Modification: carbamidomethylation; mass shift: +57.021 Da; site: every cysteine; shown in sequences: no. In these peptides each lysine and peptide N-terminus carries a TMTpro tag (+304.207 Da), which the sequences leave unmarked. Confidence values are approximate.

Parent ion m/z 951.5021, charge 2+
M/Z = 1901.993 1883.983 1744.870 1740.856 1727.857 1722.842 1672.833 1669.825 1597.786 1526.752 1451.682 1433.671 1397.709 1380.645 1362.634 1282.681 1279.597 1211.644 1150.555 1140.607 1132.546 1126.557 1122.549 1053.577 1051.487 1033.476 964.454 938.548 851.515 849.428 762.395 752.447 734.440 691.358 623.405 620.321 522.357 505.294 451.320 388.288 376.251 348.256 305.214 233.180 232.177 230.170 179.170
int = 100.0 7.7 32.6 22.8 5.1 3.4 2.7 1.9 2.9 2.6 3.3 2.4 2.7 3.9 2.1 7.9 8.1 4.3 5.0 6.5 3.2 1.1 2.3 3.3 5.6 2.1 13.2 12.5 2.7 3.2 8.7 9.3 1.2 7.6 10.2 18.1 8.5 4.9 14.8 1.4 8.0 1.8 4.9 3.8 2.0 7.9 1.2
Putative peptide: AEDAASDSVETAK
Match confidence: 0.99
Monoisotopic mass: 1900.9875 Da | Mass error: +1.1 ppm | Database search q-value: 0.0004 | Organism: Python bivittatus | Residues the ladder does not order: none
Peak identities: 451.32 (y1), 522.36 (y2), 623.41 (y3), 752.45 (y4), 851.52 (y5), 938.55 (y6), 1053.58 (y7), 1140.61 (y8), 1211.64 (y9), 1282.68 (y10), 1397.71 (y11), 1526.75 (y12), 376.25 (b1), 505.29 (b2), 620.32 (b3), 691.36 (b4), 762.40 (b5), 849.43 (b6), 964.45 (b7), 1051.49 (b8), 1150.56 (b9), 1279.60 (b10), 1380.65 (b11), 1451.68 (b12), 734.44 (y4-H2O), 1033.48 (b8-H2O), 1132.55 (b9-H2O), 1362.63 (b11-H2O), 1433.67 (b12-H2O), 348.26 (a1), 1901.99 (p), 305.21 (tag ion)

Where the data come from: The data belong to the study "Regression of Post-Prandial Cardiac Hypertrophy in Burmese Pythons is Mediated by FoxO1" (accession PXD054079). Taxon: Python bivittatus. Sample conditions: material: heart ventricle tissue; mixed: pooled feeding timepoints (TMT multiplex). The proteins underwent trypsin digestion. These spectra were measured on Q Exactive HF-X. Note that fragments of known charge are reported as if singly charged.